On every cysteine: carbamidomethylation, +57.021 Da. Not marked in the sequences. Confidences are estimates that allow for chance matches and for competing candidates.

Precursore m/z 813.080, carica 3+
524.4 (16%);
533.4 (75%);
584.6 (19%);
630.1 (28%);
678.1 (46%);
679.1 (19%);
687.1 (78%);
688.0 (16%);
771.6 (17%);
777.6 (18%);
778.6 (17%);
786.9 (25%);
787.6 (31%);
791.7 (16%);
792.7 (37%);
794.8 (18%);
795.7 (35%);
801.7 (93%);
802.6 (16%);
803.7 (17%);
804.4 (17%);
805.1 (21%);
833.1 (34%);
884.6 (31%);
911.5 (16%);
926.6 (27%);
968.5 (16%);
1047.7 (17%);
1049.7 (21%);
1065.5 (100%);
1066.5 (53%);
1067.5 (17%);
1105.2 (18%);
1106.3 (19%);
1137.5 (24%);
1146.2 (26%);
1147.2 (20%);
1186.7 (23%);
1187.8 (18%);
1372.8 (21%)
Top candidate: SLRFPGIISADTNPGGGTTDYAVK (0.90)
Elemental formula: C107H169N29O36 | Theoretical neutral mass: 2436.2285 Da | Backbone bonds with an ion: 8 of 23 | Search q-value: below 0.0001 | Observed mass: 2436.218 Da | Order not fixed by the main ion series: S1-I7, S9-T12, G17-V23
Assigned peaks:
m/z 1065.5: y11
m/z 687.1: b13++
m/z 533.4: y11++
m/z 1066.5: y11 M+1
m/z 678.1: b13-H2O++
m/z 792.7: b16++
m/z 884.6: b8
m/z 630.1: b12++
m/z 1146.2: b23++
m/z 1372.8: b13
m/z 777.6: y16++
m/z 771.6: b7
m/z 968.5: y10
m/z 911.5: y9

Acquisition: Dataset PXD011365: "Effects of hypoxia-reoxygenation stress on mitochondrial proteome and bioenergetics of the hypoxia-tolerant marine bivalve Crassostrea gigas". Species: Magallana gigas. Sample conditions: material: gill mitochondria; extract: phosphoprotein-enriched mitochondrial proteins. The proteins underwent trypsin digestion. Low-resolution MS/MS; allow 0.5 m/z on fragment masses.